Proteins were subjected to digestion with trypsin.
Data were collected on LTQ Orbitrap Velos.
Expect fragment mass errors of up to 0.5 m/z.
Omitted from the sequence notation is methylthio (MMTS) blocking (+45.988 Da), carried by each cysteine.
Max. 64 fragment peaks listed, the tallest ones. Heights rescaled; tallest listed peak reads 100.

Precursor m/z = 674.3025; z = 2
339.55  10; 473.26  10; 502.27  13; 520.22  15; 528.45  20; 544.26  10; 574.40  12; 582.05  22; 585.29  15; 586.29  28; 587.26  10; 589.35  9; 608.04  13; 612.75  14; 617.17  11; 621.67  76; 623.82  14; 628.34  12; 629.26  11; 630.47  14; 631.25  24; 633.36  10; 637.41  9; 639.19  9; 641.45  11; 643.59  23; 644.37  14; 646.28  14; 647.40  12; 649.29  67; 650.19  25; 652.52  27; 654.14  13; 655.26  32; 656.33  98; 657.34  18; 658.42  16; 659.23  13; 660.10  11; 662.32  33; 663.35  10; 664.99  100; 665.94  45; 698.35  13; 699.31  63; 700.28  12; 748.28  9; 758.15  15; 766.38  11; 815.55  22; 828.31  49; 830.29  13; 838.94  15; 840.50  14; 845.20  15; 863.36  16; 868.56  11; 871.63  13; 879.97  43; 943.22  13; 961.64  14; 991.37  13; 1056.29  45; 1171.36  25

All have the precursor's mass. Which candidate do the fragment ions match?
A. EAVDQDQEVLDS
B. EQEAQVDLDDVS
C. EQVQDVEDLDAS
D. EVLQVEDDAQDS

Selected: C, EQVQDVEDLDAS. Series b and y, matched ions: 1 for A, 3 for B, 10 for C and 2 for D.

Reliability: firm, 99%
Assignments:
ion	m/z
y5	520.22
y6	649.29
y7	748.28
y8	863.36
y9	991.37
b6	699.31
b7	828.31
y6-H2O	631.25
precursor-H2O^2+	664.99
y6 13C	650.19
b6 13C	700.28